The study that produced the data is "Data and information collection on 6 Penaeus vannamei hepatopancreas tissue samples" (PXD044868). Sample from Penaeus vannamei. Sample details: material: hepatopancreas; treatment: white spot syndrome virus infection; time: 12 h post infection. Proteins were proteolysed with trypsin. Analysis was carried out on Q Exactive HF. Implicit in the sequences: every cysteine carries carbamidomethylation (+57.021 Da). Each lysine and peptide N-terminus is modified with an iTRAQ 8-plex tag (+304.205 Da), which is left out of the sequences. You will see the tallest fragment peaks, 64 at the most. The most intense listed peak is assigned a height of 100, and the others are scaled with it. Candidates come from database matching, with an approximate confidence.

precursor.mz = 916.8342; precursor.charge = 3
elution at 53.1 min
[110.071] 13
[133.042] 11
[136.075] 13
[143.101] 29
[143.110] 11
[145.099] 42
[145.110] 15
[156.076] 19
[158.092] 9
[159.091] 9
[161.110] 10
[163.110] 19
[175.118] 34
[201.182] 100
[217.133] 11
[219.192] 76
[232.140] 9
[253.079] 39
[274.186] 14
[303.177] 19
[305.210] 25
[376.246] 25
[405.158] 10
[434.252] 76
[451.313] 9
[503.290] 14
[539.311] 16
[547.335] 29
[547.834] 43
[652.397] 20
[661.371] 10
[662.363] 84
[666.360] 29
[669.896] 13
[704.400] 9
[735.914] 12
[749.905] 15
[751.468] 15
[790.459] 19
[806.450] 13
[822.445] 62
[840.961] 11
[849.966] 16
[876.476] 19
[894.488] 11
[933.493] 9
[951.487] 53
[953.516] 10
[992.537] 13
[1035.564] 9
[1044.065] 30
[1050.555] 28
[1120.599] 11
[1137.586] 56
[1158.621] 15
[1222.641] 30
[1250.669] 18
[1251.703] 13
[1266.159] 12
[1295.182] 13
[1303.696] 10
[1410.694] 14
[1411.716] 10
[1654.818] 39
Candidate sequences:
#1 ELDKPFCLSVEGVYSIAGR [secure, 99%]
Theoretical neutral mass: 2747.4778 Da; Error: +1.1 ppm; Backbone bonds with an ion: 16 of 18; Protein match: Elongation factor Tu (C7M84_023238, A0A3R7QM95); Location: 254-272; Organism: Penaeus vannamei; Precursor neutral mass: 2747.481 Da
Fragment assignments:
m/z 133.042: imm(C(cam))
m/z 136.075: imm(Y)
m/z 158.092: y1-NH3
m/z 175.118: y1
m/z 232.140: y2
m/z 303.177: y3
m/z 305.210: cleaved tag
m/z 405.158: int(PFC)
m/z 434.252: b1
m/z 503.290: y5
m/z 547.335: b2
m/z 547.834: b4^2+
m/z 662.363: b3
m/z 666.360: y6
m/z 669.896: b6^2+
m/z 749.905: b7^2+
m/z 806.450: b8^2+
m/z 822.445: y8
m/z 840.961: b9-H2O^2+
m/z 849.966: b9^2+
m/z 951.487: y9
m/z 992.537: b12^2+
m/z 1044.065: y16^2+
m/z 1050.555: y10
m/z 1137.586: y11
m/z 1250.669: y12
m/z 1410.694: y13
m/z 1654.818: y15